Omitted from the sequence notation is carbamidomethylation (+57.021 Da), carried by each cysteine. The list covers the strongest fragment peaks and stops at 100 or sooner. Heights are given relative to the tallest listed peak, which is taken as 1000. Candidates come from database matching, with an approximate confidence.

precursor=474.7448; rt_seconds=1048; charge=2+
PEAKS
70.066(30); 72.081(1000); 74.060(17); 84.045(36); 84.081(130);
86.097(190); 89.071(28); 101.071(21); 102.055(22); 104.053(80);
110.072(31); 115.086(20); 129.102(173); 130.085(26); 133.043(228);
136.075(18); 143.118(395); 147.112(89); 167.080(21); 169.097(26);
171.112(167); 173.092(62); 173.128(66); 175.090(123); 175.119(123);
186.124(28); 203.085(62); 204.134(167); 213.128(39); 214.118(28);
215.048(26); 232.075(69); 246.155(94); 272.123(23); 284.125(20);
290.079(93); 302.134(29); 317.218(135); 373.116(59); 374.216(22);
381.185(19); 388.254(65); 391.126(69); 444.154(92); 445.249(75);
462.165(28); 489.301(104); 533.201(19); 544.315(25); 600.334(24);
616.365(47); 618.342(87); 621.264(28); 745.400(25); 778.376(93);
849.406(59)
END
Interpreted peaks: 72.081 (imm(V)) | 74.060 (imm(T)) | 84.045 (imm(E-H2O)) | 84.081 (imm(K-NH3)) | 86.097 (imm(L/I)) | 102.055 (imm(E)) | 129.102 (y(1)-H2O) | 130.085 (y(1)-NH3) | 133.043 (imm(C(cam))) | 143.118 (a(2)) | 147.112 (y(1)) | 171.112 (b(2)) | 173.092 (internal-TA) | 186.124 (y(2)-H2O) | 204.134 (y(2)) | 232.075 (internal-AC) | 284.125 (internal-ETA-H2O) | 290.079 (internal-CE) | 302.134 (internal-ETA) | 317.218 (y(3)) | 373.116 (internal-CET-H2O) | 388.254 (y(4)) | 391.126 (internal-CET) | 462.165 (internal-ACET) | 489.301 (y(5)) | 600.334 (y(6)-H2O) | 618.342 (y(6)) | 778.376 (y(7)) | 849.406 (y(8))
Best candidate: VACETAIGK
Assignment confidence: likely
Could also be: VACETALGK - long shot
I/L variants: identical fragment masses.
Neutral mass: 947.475 Da

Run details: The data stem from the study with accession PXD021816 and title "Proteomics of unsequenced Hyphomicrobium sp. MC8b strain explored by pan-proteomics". Organism(s): Hyphomicrobium sp. MC8b. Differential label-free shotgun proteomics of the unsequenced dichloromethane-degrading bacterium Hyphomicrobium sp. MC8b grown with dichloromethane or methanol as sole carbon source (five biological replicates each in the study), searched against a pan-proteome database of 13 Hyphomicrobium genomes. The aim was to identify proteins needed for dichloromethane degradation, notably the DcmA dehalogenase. Sample details: strain: MC8b; material: cells; medium: mineral minimal medium; time: exponential phase; genome: PRJEB40967. The peptides come from proteins digested with trypsin. The spectra were recorded on Q Exactive HF.